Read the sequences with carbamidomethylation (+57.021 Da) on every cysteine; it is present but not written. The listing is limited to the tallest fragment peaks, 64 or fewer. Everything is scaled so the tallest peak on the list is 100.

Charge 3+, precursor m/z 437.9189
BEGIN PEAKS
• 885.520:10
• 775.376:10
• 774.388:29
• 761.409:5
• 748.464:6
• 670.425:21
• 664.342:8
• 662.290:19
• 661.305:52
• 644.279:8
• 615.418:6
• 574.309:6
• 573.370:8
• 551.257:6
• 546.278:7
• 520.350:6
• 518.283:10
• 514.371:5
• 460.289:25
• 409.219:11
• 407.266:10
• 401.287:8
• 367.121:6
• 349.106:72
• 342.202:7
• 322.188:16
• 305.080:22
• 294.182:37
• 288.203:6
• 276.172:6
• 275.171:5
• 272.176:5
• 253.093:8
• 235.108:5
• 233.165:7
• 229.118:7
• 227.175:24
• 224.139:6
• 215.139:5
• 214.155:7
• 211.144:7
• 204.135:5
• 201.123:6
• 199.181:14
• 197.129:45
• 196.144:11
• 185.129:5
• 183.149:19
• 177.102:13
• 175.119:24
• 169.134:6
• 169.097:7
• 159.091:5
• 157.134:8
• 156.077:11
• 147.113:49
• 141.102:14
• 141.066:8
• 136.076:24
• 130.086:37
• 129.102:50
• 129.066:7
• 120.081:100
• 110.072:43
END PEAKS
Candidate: QLANHDLLLFK (confidence 99%)
Precursor error: +0.2 ppm; Protein match: SFRICE_014381 (LOC118264435, A0A2H1WTJ1); Protein positions: 587-597; Protein's organism: Spodoptera frugiperda; Neutral mass: 1310.735 Da
Annotation:
BEGIN PEAKS
• 885.520:10 y7
• 775.376:10 b7-NH3
• 774.388:29 b7-H2O
• 761.409:5 ?
• 748.464:6 y6
• 670.425:21 ?
• 664.342:8 ?
• 662.290:19 b6-NH3
• 661.305:52 b6-H2O
• 644.279:8 ?
• 615.418:6 ?
• 574.309:6 ?
• 573.370:8 ?
• 551.257:6 ?
• 546.278:7 b5-H2O
• 520.350:6 y4
• 518.283:10 ?
• 514.371:5 ?
• 460.289:25 ?
• 409.219:11 b4-H2O
• 407.266:10 y3
• 401.287:8 ?
• 367.121:6 ?
• 349.106:72 ?
• 342.202:7 internal DLL
• 322.188:16 ?
• 305.080:22 ?
• 294.182:37 y2
• 288.203:6 ?
• 276.172:6 y2-H2O
• 275.171:5 ?
• 272.176:5 ?
• 253.093:8 internal HD
• 235.108:5 ?
• 233.165:7 ?
• 229.118:7 internal DL
• 227.175:24 internal LL
• 224.139:6 b2-H2O
• 215.139:5 ?
• 214.155:7 a2
• 211.144:7 ?
• 204.135:5 y3 2+
• 201.123:6 internal DL-CO
• 199.181:14 internal LL-CO
• 197.129:45 ?
• 196.144:11 ?
• 185.129:5 internal LA
• 183.149:19 ?
• 177.102:13 ?
• 175.119:24 ?
• 169.134:6 ?
• 169.097:7 ?
• 159.091:5 ?
• 157.134:8 internal LA-CO
• 156.077:11 ?
• 147.113:49 y1
• 141.102:14 ?
• 141.066:8 ?
• 136.076:24 ?
• 130.086:37 y1-NH3
• 129.102:50 y1-H2O
• 129.066:7 ?
• 120.081:100 immonium F
• 110.072:43 immonium H
END PEAKS

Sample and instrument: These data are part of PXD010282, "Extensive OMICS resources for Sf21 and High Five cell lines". Species in the dataset: Spodoptera frugiperda and Trichoplusia ni. Recorded for this sample: strain: Sf21; material: cells; extract: tryptic peptides, high pH reversed-phase prefractionated; method: MaxQuant Andromeda peak list, HCD FTMS. The digesting enzyme was trypsin. The peak lists were processed by MaxQuant, which moves fragments of known charge to their 1+ m/z.